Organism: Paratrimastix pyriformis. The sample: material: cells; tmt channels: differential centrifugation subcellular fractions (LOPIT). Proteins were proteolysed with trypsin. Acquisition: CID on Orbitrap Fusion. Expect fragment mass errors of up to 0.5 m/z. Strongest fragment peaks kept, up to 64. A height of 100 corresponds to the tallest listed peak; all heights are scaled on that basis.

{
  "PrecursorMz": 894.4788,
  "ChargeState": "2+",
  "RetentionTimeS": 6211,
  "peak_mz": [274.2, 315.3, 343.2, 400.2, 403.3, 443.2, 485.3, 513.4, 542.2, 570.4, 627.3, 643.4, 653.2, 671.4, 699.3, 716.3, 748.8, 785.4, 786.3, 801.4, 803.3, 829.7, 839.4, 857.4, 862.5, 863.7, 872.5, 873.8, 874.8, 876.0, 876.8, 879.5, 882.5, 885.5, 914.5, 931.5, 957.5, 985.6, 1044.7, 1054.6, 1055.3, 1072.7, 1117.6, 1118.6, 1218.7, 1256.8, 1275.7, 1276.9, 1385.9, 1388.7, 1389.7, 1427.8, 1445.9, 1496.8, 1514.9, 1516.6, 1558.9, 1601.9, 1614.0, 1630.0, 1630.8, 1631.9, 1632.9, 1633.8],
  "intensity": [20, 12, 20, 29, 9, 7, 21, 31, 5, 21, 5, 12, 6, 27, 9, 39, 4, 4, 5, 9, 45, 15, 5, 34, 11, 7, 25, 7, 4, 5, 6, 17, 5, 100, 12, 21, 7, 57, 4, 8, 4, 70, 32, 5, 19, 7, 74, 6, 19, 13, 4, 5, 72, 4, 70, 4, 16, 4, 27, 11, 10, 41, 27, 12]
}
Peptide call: [TMT6plex]-LGLGTWQSPSEEVR
Confidence: very strong
Modifications: a TMT 6/10/11-plex tag on the N-terminus
Monoisotopic mass: 1786.9417 Da
Cleavages seen: 12 of 13
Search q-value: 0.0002
Protein match: Aldose reductase B (PAPYR_4129, A0ABQ8UNY3)
Residues: 20-33
Measured neutral mass: 1786.943 Da
Stretches of unproven order: P9-S10
Ion assignments:
| m/z | ion |
|---|---|
| 274.2 | y2 |
| 315.3 | a1 |
| 343.2 | b1 |
| 400.2 | b2 |
| 403.3 | y3 |
| 485.3 | a3 |
| 513.4 | b3 |
| 570.4 | b4 |
| 643.4 | a5 |
| 671.4 | b5 |
| 699.3 | y6-NH3 |
| 716.3 | y6 |
| 785.4 | y7-H2O |
| 786.3 | y7-NH3 |
| 803.3 | y7 |
| 829.7 | a6 |
| 839.4 | b6-H2O |
| 857.4 | b6 |
| 885.5 | parent-H2O 2+ |
| 914.5 | y8-NH3 |
| 931.5 | y8 |
| 957.5 | a7 |
| 985.6 | b7 |
| 1044.7 | a8 |
| 1054.6 | b8-H2O |
| 1072.7 | b8 |
| 1117.6 | y9 |
| 1118.6 | y9 13C |
| 1218.7 | y10 |
| 1256.8 | b10 |
| 1275.7 | y11 |
| 1276.9 | y11 13C |
| 1385.9 | b11 |
| 1388.7 | y12 |
| 1389.7 | y12 13C |
| 1427.8 | y13-H2O |
| 1445.9 | y13 |
| 1496.8 | b12-H2O |
| 1514.9 | b12 |
| 1614.0 | b13 |